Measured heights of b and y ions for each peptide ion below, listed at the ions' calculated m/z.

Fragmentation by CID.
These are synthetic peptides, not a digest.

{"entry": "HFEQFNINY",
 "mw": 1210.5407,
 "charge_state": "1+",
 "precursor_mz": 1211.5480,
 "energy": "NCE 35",
 "mass": [414.1772, 542.2358, 689.3042, 798.3781, 803.3471, 916.4312, 927.4207, 1030.4741, 1074.4891],
 "i": [20, 100, 200, 50, 310, 1000, 20, 550, 20],
 "annotation": ["b3", "b4", "b5", "y6", "b6", "b7", "y7", "b8", "y8"]}

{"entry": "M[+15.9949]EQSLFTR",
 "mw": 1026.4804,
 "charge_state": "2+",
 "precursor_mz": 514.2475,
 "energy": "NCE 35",
 "mass": [175.1190, 268.6632, 276.1666, 277.0853, 312.1792, 405.1439, 423.2350, 440.7298, 492.1759, 536.3191, 605.2599, 623.3511, 751.4097, 752.3284, 853.3760, 880.4523],
 "i": [62, 38, 288, 300, 25, 262, 1000, 188, 300, 162, 238, 337, 288, 238, 25, 25],
 "annotation": ["y1", "y4^2", "y2", "b2", "y5^2", "b3", "y3", "y7^2", "b4", "y4", "b5", "y5", "y6", "b6", "b7", "y7"]}

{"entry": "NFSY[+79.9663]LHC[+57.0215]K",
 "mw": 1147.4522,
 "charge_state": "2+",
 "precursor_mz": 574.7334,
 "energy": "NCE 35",
 "mass": [262.1186, 307.1435, 349.1506, 400.6617, 444.2024, 517.7119, 557.2864, 592.1803, 705.2643, 800.3161, 842.3233, 887.3481, 1002.3539, 1034.4165],
 "i": [180, 90, 30, 20, 140, 320, 530, 20, 30, 220, 90, 1000, 50, 20],
 "annotation": ["b2", "y2", "b3", "y5^2", "y3", "y7^2", "y4", "b4", "b5", "y5", "b6", "y6", "b7", "y7"]}

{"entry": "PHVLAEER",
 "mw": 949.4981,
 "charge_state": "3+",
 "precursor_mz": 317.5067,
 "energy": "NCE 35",
 "mass": [175.1190, 217.1057, 224.1394, 235.1190, 252.6243, 259.6579, 304.1616, 309.1663, 324.1792, 334.1874, 358.7005, 388.7005, 427.2299, 433.2041, 447.2714, 504.2412, 518.3085],
 "i": [216, 157, 569, 588, 686, 627, 588, 98, 118, 412, 39, 78, 20, 1000, 804, 961, 294],
 "annotation": ["y1", "y3^2", "b4^2", "b2", "y4^2", "b5^2", "y2", "y5^2", "b6^2", "b3", "y6^2", "b7^2", "y7^2", "y3", "b4", "y4", "b5"]}

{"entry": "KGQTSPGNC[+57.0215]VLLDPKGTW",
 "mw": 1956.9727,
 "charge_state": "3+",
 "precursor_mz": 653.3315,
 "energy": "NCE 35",
 "mass": [205.0972, 328.6718, 415.2299, 465.2582, 491.2613, 502.2620, 514.7924, 571.7848, 588.3140, 594.8077, 599.3148, 628.3268, 685.8403, 703.3409, 728.8663, 770.3792, 772.3823, 798.4141, 816.4250, 826.9249, 877.4487, 915.4462, 929.5091, 930.4098, 1028.5775, 1029.4781, 1142.5623],
 "i": [100, 10, 30, 370, 20, 200, 260, 740, 320, 50, 20, 690, 380, 580, 80, 80, 50, 190, 550, 30, 1000, 20, 480, 320, 60, 220, 20],
 "annotation": ["y1", "b7^2", "b4", "y8^2", "y4", "b5", "y9^2", "b11^2", "y5", "y10^2", "b6", "b12^2", "b13^2", "y6", "y13^2", "b8", "y14^2", "b15^2", "y7", "b16^2", "b17^2", "y17^2", "y8", "b9", "y9", "b10", "b11"]}

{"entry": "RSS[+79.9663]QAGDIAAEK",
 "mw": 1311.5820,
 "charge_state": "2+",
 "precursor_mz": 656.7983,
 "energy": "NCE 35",
 "mass": [244.1404, 276.1554, 323.6740, 347.1925, 391.6451, 411.1388, 418.2296, 448.1871, 483.7057, 519.2242, 531.3137, 535.2317, 539.1973, 578.7477, 583.7455, 610.2345, 646.3406, 667.2559, 703.3621, 774.3992, 782.2829, 895.3669, 902.4578, 966.4041, 1037.4412, 1069.4562, 1156.4882, 1166.4838],
 "i": [70, 110, 150, 210, 30, 20, 250, 100, 100, 40, 1000, 60, 100, 30, 40, 140, 60, 50, 140, 150, 500, 190, 40, 230, 180, 180, 30, 230],
 "annotation": ["b2", "y2", "y6^2", "y3", "b7^2", "b3", "y4", "b8^2", "b9^2", "b10^2", "y5", "y10^2", "b4", "y11^2", "b11^2", "b5", "y6", "b6", "y7", "y8", "b7", "b8", "y9", "b9", "b10", "y10", "y11", "b11"]}